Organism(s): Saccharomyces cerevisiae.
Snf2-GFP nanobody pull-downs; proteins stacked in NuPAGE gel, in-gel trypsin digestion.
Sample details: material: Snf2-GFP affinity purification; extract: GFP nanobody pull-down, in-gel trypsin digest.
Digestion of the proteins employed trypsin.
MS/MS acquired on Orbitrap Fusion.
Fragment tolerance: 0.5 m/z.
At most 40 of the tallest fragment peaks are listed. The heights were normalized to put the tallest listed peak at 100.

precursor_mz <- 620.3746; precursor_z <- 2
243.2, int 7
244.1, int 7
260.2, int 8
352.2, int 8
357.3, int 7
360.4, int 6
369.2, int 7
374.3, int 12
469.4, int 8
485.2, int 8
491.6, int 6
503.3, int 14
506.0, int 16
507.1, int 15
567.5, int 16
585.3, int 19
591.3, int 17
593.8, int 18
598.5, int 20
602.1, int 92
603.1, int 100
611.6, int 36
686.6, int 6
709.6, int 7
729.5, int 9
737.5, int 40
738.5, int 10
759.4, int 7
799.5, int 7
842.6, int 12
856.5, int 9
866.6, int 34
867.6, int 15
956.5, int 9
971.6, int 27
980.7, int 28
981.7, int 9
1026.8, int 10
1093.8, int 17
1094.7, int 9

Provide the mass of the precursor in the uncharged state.
Neutral mass: 1238.735 Da; formula: (m/z − 1.00728) × 2.

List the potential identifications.
(cam)-RPSILIENLK, probability 85% / another sequence or form, probability 15%

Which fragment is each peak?
260.2 is y2; 374.3 is y3; 503.3 is y4; 729.5 is y6; 842.6 is y7; 1026.8 is y9; 737.5 is b6; 369.2 is b6++; 866.6 is b7; 980.7 is b8; 1093.8 is b9; 243.2 is y2-NH3; 357.3 is y3-NH3; 598.5 is y5-H2O; 709.6 is a6; 611.6 is precursor-H2O++; 738.5 is b6 isotope; 867.6 is b7 isotope; 981.7 is b8 isotope; 1094.7 is b9 isotope

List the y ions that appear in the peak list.
y2, y3, y4, y6, y7 and y9.

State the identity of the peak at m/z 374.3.
At m/z 374.3: y3, corresponding to the last 3 residues (NLK), charge 1+.